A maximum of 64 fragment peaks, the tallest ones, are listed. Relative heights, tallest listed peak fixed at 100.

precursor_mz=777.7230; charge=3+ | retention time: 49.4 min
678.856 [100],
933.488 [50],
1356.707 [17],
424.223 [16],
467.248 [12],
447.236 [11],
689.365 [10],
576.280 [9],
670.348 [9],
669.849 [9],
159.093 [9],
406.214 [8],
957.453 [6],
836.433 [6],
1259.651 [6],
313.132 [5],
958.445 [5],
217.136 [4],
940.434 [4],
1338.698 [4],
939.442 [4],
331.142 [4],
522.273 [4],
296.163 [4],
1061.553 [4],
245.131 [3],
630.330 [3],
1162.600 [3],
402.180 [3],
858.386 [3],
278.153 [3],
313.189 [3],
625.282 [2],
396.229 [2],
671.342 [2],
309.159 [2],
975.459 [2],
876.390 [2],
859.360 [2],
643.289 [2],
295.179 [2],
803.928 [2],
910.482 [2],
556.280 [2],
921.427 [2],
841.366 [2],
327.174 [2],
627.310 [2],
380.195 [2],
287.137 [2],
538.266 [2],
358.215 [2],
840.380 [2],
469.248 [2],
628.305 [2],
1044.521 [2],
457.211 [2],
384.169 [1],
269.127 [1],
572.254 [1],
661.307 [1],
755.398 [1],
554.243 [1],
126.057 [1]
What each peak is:
y5+	447.236
y6+	576.280
y7+	689.365
y8+	836.433
y9+	933.488
y9++	467.248
y10+	1061.553
y11+	1162.600
y12+	1259.651
y12++	630.330
y13+	1356.707
y13++	678.856
b3+	331.142
b4+	402.180
b7+	661.307
b9+	876.390
b10+	975.459
y10-NH3+	1044.521
y10-H2O++	522.273
y13-H2O+	1338.698
y13-H2O++	669.849
y13-NH3++	670.348
b3-H2O+	313.132
b4-H2O+	384.169
b6-H2O+	572.254
b7-H2O+	643.289
b9-H2O+	858.386
b9-NH3+	859.360
b10-H2O+	957.453
b10-NH3+	958.445
internal PF-CO	217.136
internal PF	245.131
internal TAN-H2O	269.127
internal PPT-H2O	278.153
internal TAN	287.137
internal PPT	296.163
internal PFL	358.215
internal PPTQ	424.223
immonium W	159.093
Top hit: GSWASTANTVPPTQPFLEGGGTR, 0.99
PTMs: none; Chemical formula: C102H155N29O34; Calculated mass: 2330.1291 Da; Share of listed intensity explained: 86%; Protein's organism: Homo sapiens; Measured neutral mass: 2330.147 Da; Residues the ladder does not order: G1-W3, S5-A7, N8-T9, G19-R23

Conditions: Taxonomy: Homo sapiens. The enzyme used for digestion was trypsin. Fragmentation mode: HCD.